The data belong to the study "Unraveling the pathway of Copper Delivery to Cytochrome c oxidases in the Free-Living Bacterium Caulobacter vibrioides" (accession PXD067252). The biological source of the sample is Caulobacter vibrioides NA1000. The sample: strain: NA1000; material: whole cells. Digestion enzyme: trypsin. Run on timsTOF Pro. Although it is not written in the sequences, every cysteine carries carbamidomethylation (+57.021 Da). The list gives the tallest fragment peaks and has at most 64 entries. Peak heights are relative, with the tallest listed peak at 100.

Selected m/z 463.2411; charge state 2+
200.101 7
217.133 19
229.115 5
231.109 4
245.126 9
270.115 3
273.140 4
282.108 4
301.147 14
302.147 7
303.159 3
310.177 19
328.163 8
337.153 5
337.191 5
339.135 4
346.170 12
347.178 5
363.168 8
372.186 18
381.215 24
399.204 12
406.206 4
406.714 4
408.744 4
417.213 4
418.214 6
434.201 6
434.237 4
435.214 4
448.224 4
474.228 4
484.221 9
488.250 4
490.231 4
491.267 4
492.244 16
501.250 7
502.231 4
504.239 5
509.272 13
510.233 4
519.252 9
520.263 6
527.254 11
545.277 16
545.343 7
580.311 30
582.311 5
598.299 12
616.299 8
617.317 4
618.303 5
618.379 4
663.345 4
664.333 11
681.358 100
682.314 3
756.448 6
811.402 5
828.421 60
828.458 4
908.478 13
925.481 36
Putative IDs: {"PFTAQAYK": 0.99}
Elemental formula: C44H64N10O12; Theoretical neutral mass: 924.4705 Da; Precursor error: -3.1 ppm; Matched intensity: 69%; Bonds covered: 6 of 7; Source protein: Alkyl hydroperoxide reductase C (CCNA_03012, A0A0H3CDP2); Protein's organism: Caulobacter vibrioides; Measured neutral mass: 924.468 Da
Assignments: y(6) (681.358), y(7) (828.421), parent (925.481), y(5) (580.311), y(3) (381.215), y(2) (310.177), a(2) (217.133), internal-TAQA (372.186), b(5) (545.277), y(4)-NH3 (492.244), y(4) (509.272), b(6)-H2O (598.299), b(3) (346.170), b(4)-H2O (399.204), b(5)-H2O (527.254), y(6)-NH3 (664.333), b(2) (245.126), b(6) (616.299), b(3)-H2O (328.163), internal-QAY (363.168), internal-AQAY (434.201), y(7)-NH3 (811.402), b(4) (417.213), y(6)-H2O (663.345), y(7)-NH3++ (406.206)